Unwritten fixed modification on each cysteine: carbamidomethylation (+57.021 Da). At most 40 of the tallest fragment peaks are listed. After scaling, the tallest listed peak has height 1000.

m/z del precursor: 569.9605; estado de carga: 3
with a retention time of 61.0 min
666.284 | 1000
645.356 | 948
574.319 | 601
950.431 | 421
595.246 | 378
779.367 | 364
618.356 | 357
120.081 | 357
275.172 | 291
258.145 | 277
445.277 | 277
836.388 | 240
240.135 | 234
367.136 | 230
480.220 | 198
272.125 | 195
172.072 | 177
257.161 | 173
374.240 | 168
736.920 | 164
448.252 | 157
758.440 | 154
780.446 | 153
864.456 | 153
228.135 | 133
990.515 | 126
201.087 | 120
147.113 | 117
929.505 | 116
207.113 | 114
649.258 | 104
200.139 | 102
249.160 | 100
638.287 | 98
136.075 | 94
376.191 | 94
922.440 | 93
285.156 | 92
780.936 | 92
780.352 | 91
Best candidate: DNHLDAIGNLAEAVQK - 99%
Modified residues: none
Molecular formula: C72H118N22O26
Share of listed intensity explained: 76%
From protein: Probable nicotinate-nucleotide pyrophosphorylase [carboxylating] (nadC, A0A857DFC3)
Residues: 165-180
Neutral mass: 1706.860 Da
Order not fixed by the main ion series: D1-H3
Peak assignments: 147.113 = y1 | 172.072 = int GN | 200.139 = int NL-28 | 201.087 = int AE | 228.135 = int NL | 257.161 = y2-18 | 258.145 = y2-17 | 272.125 = int AEA | 275.172 = y2 | 285.156 = int IGN | 367.136 = b3 | 374.240 = y3 | 445.277 = y4 | 480.220 = b4 | 574.319 = y5 | 595.246 = b5 | 638.287 = a6 | 645.356 = y6 | 649.258 = b6-17 | 666.284 = b6 | 758.440 = y7 | 779.367 = b7 | 836.388 = b8 | 922.440 = a9 | 929.505 = y9 | 950.431 = b9

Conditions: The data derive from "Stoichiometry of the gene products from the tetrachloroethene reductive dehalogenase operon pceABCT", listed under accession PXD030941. The sample comes from Dehalobacter restrictus. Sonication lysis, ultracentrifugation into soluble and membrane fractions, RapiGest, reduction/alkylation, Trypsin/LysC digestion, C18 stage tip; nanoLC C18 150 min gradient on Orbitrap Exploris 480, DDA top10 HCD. The proteins had been digested by trypsin. Spectra were recorded on Orbitrap Exploris 480 using HCD fragmentation.